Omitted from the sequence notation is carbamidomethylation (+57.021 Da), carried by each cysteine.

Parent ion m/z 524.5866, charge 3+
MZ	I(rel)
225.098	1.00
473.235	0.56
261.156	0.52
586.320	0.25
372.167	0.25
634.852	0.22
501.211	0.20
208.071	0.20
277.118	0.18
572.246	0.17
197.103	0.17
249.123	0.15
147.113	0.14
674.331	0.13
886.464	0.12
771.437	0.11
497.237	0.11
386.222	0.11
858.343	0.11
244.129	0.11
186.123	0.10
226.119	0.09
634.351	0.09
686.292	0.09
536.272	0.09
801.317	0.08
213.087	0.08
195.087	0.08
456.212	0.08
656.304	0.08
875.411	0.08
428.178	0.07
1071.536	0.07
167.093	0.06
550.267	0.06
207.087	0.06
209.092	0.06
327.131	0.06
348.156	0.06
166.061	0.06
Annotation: 147.11 is y1, 261.16 is y2, 473.24 is y4, 586.32 is y5, 771.44 is y7, 386.22 is y7++, 886.46 is y8, 1071.54 is y10, 536.27 is y10++, 674.33 is y12++, 225.10 is b2, 372.17 is b3, 501.21 is b4, 572.25 is b5, 686.29 is b6, 801.32 is b7, 858.34 is b8, 550.27 is b10++, 656.30 is b12++, 244.13 is y2-NH3, 456.21 is y4-NH3, 207.09 is b2-H2O, 197.10 is a2, 186.12 is int GK, 213.09 is int PD, 249.12 is int FE-CO, 277.12 is int FE, 327.13 is int PDN, 348.16 is int FEA
Top candidate: SHFEANN[Deamidated]GKLPDNK
ID confidence: very strong, 99%
Calculated monoisotopic mass: 1570.7376 Da
Mass error: +0.2 ppm
Matched intensity: 82%
Backbone bonds with an ion: 11 of 13
Protein: Leucine--tRNA ligase, cytoplasmic (Lars1, Q8BMJ2)
Residues: 959-972
Measured neutral mass: 1570.738 Da
Stretches of unproven order: S1-H2, P11-D12

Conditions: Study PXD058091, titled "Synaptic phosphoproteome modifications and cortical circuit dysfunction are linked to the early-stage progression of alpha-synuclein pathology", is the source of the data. The sample was prepared from Mus musculus. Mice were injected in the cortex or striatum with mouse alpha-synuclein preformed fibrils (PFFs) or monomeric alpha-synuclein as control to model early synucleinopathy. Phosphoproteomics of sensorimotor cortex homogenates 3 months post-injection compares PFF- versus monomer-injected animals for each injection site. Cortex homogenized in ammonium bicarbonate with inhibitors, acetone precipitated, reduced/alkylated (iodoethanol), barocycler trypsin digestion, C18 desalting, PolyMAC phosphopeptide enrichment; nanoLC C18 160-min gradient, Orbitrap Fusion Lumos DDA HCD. Experimental condition: strain: C57; material: sensorimotor cortex homogenate; treatment: alpha-synuclein preformed fibrils; time: 3 months post-injection; extract: phosphopeptide enrichment (PolyMAC). Protein cleavage by trypsin. Fragmentation by HCD; spectra measured on Orbitrap Fusion Lumos.